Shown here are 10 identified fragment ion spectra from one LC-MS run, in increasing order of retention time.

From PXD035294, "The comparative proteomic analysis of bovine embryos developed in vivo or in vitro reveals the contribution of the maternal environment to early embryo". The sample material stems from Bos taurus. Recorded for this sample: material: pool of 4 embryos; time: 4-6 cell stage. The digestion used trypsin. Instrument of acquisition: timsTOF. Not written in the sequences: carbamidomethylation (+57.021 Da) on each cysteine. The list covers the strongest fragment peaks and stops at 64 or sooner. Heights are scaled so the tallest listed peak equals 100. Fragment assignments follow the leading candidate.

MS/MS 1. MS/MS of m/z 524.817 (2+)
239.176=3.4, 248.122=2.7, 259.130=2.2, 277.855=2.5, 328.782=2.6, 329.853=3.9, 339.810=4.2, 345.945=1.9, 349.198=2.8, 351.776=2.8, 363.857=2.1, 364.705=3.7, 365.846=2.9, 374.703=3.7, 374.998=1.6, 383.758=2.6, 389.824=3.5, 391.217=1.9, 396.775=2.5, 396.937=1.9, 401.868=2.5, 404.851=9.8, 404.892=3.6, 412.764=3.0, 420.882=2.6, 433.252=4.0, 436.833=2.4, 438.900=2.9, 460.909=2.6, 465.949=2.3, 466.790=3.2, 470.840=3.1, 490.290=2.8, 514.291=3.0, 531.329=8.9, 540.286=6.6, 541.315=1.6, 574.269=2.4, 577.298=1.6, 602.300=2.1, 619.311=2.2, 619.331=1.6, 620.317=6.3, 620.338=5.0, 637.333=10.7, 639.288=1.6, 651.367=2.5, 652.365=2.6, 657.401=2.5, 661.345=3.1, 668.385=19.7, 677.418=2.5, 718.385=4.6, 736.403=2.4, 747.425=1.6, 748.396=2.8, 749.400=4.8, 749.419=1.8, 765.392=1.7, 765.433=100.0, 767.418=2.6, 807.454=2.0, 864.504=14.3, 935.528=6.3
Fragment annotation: y(4)+ 531.33; y(5)+ +H 668.39; y(6)+ +P 765.43; y(7)+ +V 864.50; y(8)+ +A 935.53; y(2)-NH3+ 259.13; y(4)-NH3+ 514.29; y(5)-NH3+ 651.37; y(6)-H2O+ 747.43; y(6)-NH3+ 748.40; y(6)-NH3++ 374.70; internal PHR 391.22; internal VPHR 490.29; internal PHRVE 619.33
Peptide call: LAVPHRVEK [99%]
Modified residues: none
Cleavages seen: 5 of 8

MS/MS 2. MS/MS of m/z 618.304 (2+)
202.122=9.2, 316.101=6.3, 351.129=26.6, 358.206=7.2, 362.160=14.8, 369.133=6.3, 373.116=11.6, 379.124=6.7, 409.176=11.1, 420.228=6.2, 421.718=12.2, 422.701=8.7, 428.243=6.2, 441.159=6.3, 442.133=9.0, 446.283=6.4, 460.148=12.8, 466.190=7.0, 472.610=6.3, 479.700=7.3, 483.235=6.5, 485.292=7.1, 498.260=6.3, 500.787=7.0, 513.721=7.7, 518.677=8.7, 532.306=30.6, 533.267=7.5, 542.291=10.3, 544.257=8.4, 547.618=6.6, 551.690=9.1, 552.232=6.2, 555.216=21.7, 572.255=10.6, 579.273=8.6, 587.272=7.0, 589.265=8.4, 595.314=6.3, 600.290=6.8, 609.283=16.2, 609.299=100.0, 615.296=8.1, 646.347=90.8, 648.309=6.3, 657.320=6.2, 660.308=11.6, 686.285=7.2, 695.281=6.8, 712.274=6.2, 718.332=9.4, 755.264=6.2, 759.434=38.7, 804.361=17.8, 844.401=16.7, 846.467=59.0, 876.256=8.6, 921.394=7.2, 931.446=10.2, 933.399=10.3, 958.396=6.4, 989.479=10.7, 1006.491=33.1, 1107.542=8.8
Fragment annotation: y(5)+ 532.31; y(6)+ +N 646.35; y(7)+ +I 759.43; y(8)+ +S 846.47; y(9)+ +C 1006.49; y(10)+ +T 1107.54; y(4)-NH3+ 428.24; y(9)-NH3+ 989.48; b(3)-NH3+ 373.12; b(4)-NH3+ 460.15; b(5)-H2O+ 572.26; b(6)-H2O+ 686.29; b(9)-H2O+ 958.40; a(2)+ 202.12; p-H2O++ 609.30
Peptide call: QTCSINSQGLK [99%]
Modified residues: only the fixed ones
Cleavages seen: 6 of 10

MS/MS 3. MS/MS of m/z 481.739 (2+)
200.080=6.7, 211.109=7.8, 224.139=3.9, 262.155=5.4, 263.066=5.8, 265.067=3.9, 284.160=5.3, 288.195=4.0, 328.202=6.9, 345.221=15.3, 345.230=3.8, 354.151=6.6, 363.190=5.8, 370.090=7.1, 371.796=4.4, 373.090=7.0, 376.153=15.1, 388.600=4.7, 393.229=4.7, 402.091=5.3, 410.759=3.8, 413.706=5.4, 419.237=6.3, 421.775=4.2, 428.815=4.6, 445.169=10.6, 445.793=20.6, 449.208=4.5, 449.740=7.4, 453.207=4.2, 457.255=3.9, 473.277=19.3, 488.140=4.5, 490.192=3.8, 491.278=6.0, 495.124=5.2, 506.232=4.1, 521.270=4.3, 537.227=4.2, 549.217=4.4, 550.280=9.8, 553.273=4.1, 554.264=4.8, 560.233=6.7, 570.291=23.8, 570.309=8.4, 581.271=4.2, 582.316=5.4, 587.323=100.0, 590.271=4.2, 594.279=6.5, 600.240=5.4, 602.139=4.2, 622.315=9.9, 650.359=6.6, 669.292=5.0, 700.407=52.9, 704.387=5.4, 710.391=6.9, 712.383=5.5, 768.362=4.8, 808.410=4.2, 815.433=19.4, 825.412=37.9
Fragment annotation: y(3)+ +IGR 345.22; y(4)+ +Q 473.28; y(5)+ +N 587.32; y(6)+ +L 700.41; y(7)+ +D 815.43; b(2)+ +M(ox)D 263.07; b(3)+ +L 376.15; b(4)+ +N 490.19; y(3)-NH3+ 328.20; y(5)-NH3+ 570.29; b(5)-H2O+ 600.24; p-CH4SO++ 449.74
Peptide call: M(ox)DLNQIGR [99%]
Modified residues: oxidation on M1
Cleavages seen: 5 of 7

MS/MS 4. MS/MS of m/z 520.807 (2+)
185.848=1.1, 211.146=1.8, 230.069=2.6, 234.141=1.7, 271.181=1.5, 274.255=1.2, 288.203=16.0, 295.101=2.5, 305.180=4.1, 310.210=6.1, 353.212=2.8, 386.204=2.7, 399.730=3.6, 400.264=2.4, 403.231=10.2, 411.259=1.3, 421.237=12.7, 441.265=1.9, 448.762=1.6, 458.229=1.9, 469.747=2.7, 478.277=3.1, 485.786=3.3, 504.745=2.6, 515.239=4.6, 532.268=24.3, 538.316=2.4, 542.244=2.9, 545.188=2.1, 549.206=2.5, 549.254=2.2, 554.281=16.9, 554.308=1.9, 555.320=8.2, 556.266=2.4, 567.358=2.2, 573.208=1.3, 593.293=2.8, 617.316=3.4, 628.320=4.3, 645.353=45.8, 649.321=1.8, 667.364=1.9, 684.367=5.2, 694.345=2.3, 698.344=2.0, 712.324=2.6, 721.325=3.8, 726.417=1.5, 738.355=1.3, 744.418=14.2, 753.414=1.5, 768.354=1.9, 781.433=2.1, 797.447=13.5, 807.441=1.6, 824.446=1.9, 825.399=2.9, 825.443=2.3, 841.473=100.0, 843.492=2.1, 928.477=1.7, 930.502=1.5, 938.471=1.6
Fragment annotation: y(2)+ +LR 288.20; y(3)+ +D 403.23; y(4)+ +E 532.27; y(5)+ +L 645.35; y(6)+ +V 744.42; y(7)+ +P 841.47; y(7)++ 421.24; b(7)+ 753.41; y(2)-NH3+ 271.18; y(3)-NH3+ 386.20; y(4)-NH3+ 515.24; y(5)-NH3+ 628.32; y(6)-H2O+ 726.42; y(7)-NH3+ 824.45; internal PVL 310.21; internal PVLED 554.28; internal PVLEDL 667.36
Peptide call: AKPVLEDLR [99%]
Modified residues: none
Cleavages seen: 6 of 8
Probably mixed in: NMLEHLASK, 2+, precursor 521.77. Ions: y(2)+ 234.14; y(3)+ 305.18; y(5)+ 555.32; y(6)+ 684.37; b(6)+ 738.36; y(7)+ 797.45

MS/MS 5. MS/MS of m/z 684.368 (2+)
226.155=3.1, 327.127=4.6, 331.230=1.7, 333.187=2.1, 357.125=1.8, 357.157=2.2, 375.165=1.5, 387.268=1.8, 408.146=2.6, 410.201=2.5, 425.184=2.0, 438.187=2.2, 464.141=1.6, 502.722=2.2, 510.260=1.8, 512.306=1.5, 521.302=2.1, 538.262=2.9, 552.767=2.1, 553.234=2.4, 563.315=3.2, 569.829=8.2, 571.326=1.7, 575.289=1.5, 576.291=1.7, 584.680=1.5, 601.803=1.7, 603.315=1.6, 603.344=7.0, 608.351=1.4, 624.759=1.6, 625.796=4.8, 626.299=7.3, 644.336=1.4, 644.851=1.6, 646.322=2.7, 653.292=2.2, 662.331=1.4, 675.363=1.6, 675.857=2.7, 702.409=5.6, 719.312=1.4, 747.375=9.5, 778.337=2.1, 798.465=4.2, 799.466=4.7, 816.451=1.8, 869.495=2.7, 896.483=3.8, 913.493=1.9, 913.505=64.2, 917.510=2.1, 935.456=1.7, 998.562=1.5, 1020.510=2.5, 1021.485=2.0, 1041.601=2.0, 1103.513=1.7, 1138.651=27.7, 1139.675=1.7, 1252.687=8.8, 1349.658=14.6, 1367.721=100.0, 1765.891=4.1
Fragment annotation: y(3)+ +VLR 387.27; y(5)+ +SE 603.34; y(6)+ +V 702.41; y(7)+ +N 816.45; y(8)+ +P 913.51; y(9)+ +K 1041.60; y(9)++ 521.30; y(10)+ +P 1138.65; y(10)++ 569.83; y(11)+ +N 1252.69; b(3)+ +DNP 327.13; y(8)-NH3+ 896.48; b(7)-H2O+ 747.38; p-H2O++ 675.36; p-NH3++ 675.86; p+ 1367.72; internal PK 226.16
Peptide call: DNPKPNVSEVLR [99%]
Modified residues: none
Cleavages seen: 8 of 11

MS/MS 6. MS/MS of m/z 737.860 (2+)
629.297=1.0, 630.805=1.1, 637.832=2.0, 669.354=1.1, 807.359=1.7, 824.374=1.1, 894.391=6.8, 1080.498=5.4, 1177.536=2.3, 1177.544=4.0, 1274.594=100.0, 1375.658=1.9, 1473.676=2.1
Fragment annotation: y(7)+ 807.36; y(8)+ +S 894.39; y(10)+ +SV 1080.50; y(11)+ +P 1177.54; y(12)+ +P 1274.59
Peptide call: VTPPSVSGSPDFER [90%]
Modified residues: none
Cleavages seen: 5 of 13

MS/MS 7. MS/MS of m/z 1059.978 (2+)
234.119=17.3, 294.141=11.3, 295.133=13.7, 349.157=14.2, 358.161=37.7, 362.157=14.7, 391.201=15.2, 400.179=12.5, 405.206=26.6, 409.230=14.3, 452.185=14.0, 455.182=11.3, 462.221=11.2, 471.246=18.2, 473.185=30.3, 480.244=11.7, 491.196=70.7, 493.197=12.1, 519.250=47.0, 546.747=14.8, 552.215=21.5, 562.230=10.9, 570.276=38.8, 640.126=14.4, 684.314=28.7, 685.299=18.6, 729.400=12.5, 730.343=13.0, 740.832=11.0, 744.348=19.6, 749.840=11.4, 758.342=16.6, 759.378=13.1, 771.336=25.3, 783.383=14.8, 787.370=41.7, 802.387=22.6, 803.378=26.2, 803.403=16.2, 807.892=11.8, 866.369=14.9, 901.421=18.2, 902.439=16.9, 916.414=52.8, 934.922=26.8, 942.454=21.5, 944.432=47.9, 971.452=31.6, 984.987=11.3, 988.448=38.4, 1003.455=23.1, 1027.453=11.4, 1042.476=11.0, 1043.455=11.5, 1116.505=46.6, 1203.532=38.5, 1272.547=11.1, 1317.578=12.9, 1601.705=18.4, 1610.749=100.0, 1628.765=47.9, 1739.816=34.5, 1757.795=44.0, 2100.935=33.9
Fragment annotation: y(3)+ +EVD 362.16; y(4)+ +E 491.20; y(7)+ +PTI 802.39; y(9)+ +GG 916.41; y(10)+ +S 1003.46; b(3)+ +LYQ 405.21; b(5)+ +GG 519.25; b(8)+ +PGG 730.34; b(9)+ +G 787.37; b(11)+ +GG 901.42; b(12)+ +S 988.45; b(14)+ +GA 1116.51; b(15)+ +S 1203.53; b(17)+ +GG 1317.58; b(20)+ +PTI 1628.77; b(21)+ +E 1757.80; y(4)-H2O+ 473.19; b(13)-H2O+ 1027.45; b(20)-H2O+ 1610.75; b(21)-H2O+ 1739.82; a(9)+ 759.38; internal EEV 358.16; internal IEEV 471.25; internal PTIEE 570.28
Peptide call: LYQGGPGGGGGSGASGGPTIEEVD [90%]
Modified residues: none
Cleavages seen: 11 of 23

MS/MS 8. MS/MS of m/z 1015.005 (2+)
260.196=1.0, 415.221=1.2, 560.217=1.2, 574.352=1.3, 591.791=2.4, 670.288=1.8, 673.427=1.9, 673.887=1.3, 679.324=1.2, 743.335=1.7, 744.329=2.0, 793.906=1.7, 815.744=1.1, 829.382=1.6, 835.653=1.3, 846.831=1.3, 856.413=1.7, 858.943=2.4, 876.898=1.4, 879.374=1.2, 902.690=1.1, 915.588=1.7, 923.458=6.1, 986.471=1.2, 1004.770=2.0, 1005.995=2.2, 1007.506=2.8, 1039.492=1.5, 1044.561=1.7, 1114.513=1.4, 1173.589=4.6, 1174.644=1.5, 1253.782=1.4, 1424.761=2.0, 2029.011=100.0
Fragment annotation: y(2)+ +LK 260.20; y(5)+ +NSL 574.35; y(6)+ +V 673.43; y(9)+ +QQD 1044.56; y(10)+ +E 1173.59; y(13)++ +YHL 793.91; b(6)+ 743.34; b(7)+ +L 856.41; b(11)-NH3++ 670.29; b(15)-NH3++ 876.90; p-H2O++ 1006.00; p+ 2029.01
Peptide call: IAEEYHLEQQDVNSLLK [90%]
Modified residues: none
Cleavages seen: 7 of 16

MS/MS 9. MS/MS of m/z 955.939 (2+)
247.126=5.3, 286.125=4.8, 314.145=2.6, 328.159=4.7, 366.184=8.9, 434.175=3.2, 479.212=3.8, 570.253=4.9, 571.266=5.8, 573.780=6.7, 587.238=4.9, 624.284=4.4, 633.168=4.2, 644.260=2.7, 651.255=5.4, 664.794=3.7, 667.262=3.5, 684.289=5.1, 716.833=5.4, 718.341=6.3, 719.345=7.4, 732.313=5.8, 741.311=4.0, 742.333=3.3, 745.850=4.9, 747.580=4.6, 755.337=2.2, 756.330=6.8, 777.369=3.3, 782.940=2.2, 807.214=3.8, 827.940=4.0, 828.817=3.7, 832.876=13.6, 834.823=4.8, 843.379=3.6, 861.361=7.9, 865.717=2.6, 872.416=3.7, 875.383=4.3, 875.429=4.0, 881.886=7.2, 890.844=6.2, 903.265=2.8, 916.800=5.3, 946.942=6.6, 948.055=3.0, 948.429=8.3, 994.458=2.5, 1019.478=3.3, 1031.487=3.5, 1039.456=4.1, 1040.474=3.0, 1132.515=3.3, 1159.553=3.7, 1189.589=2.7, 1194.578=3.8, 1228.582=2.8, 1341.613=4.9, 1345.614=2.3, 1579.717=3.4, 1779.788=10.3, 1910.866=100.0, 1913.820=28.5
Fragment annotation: y(2)+ +DI 247.13; y(4)+ +MT 479.21; y(7)+ +PAA 718.34; y(9)+ +PG 872.42; y(10)+ +F 1019.48; y(13)+ +NAH 1341.61; b(4)+ 314.15; b(6)+ +QQ 570.25; b(8)+ +NA 755.34; b(10)+ +HF 1039.46; b(15)++ 716.83; b(17)++ +MT 832.88; b(18)+ +D 1779.79; y(15)-H2O+ 1579.72; b(18)-NH3++ 881.89; p-H2O++ 946.94; p+ 1910.87; internal AQQ 328.16
Peptide call: NAGAQQNAHFPGPAAMTDI [99%]
Modified residues: none
Cleavages seen: 9 of 18

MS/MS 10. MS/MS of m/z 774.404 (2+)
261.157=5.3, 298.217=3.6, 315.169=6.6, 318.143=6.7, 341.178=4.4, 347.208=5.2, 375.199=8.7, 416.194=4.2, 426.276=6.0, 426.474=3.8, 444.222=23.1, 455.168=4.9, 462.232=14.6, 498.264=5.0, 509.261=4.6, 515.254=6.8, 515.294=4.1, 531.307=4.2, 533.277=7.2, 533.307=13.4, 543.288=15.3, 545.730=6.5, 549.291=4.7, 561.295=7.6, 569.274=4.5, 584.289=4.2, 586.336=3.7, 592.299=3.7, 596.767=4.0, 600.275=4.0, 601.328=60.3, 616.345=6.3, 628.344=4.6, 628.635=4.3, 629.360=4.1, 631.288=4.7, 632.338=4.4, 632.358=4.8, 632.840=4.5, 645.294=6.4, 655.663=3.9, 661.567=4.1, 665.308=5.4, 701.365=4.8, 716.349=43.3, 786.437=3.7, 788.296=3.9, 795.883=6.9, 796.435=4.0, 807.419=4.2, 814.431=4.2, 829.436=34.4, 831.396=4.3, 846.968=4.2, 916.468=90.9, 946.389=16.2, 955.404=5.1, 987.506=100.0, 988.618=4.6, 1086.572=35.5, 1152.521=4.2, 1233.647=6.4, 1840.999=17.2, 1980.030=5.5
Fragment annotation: y(5)+ 601.33; y(6)+ +D 716.35; y(7)+ +I 829.44; y(8)+ +S 916.47; y(9)+ +A 987.51; y(10)+ +V 1086.57; y(11)+ +F 1233.65; b(4)+ 315.17; b(5)+ +F 462.23; b(6)+ +V 561.30; b(7)+ +A 632.34; b(5)-H2O+ 444.22; b(6)-H2O+ 543.29; b(8)-H2O+ 701.37; a(6)+ 533.31; internal VAGF 375.20
Peptide call: SVAGFVASIDPDLTR [99%]
Modified residues: none
Cleavages seen: 7 of 14